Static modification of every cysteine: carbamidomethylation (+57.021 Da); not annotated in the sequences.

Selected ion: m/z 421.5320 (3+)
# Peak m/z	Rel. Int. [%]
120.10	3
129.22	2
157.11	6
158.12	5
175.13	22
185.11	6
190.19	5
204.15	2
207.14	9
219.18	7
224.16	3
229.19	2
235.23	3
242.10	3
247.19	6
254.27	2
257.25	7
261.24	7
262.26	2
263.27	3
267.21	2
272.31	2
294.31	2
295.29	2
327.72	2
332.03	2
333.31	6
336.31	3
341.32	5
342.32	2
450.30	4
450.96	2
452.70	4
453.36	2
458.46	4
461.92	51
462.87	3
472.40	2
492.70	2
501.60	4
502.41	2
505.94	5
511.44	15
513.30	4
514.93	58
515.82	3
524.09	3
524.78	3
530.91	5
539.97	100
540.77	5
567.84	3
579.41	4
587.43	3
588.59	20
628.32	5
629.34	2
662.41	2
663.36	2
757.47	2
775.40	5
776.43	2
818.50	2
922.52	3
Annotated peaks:
y2: 204.15
y3: 261.24
y5: 513.30
y6: 628.32
y7: 775.40
y8: 922.52
y8²⁺: 461.92
y9²⁺: 511.44
y10²⁺: 539.97
y11²⁺: 588.59
b2: 185.11
b3: 242.10
b4: 341.32
b3-H2O: 224.16
a2: 157.11
Imm-F: 120.10
y6 13C: 629.34
y7 13C: 776.43
Peptide candidates: {"SPGVFFDHDGGK": "99%"}
Modified residues: none
Precursor mass error: +1.1 ppm
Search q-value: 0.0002
Source protein: DNA-directed RNA polymerase subunit beta (rpoB, Q6MJ09)
Measured neutral mass: 1261.574 Da

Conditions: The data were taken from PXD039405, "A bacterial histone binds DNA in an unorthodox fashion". Recorded for this sample: organism: Bdellovibrio bacteriovorus; material: cells; extract: sucrose gradient top fraction (soluble cytosolic proteins); method: LTQ Orbitrap Velos, CID, 120 min stepped gradient. The digestion used trypsin. Method used for fragmentation: CID. Fragment masses are of low resolution, good to about 0.5 m/z.